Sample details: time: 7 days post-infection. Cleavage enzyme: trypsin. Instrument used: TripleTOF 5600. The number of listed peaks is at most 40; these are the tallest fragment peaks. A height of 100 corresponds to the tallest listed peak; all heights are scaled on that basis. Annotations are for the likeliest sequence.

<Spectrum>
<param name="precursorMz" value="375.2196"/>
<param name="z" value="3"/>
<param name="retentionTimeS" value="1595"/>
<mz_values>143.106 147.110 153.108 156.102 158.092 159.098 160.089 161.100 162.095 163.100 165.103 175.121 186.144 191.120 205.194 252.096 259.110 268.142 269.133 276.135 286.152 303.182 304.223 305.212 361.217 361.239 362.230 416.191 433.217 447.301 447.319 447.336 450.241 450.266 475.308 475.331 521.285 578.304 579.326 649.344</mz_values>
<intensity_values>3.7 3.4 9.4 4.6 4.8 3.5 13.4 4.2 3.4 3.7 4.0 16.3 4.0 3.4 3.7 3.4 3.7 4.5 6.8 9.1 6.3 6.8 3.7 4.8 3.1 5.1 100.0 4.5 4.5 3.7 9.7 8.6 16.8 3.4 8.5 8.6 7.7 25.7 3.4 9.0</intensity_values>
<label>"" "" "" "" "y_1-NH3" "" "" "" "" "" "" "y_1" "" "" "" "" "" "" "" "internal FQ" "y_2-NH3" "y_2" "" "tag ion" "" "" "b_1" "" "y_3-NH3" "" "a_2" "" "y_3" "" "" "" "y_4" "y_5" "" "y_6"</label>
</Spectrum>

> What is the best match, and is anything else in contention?
#1 [iTRAQ8plex]-GIAGAFQR, probability 99%

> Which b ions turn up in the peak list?
b1.

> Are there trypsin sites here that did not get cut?
Missed cleavages: none.

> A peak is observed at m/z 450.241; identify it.
The peak at m/z 450.241 is the ion y_3, which here means the last 3 residues (FQR), charge 1+.

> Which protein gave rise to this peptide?
ATP synthase F(0) complex subunit f, mitochondrial (ATP5MF, A0ABI7WET9), residues 81 to 88; number of other genes with the same peptide: 1.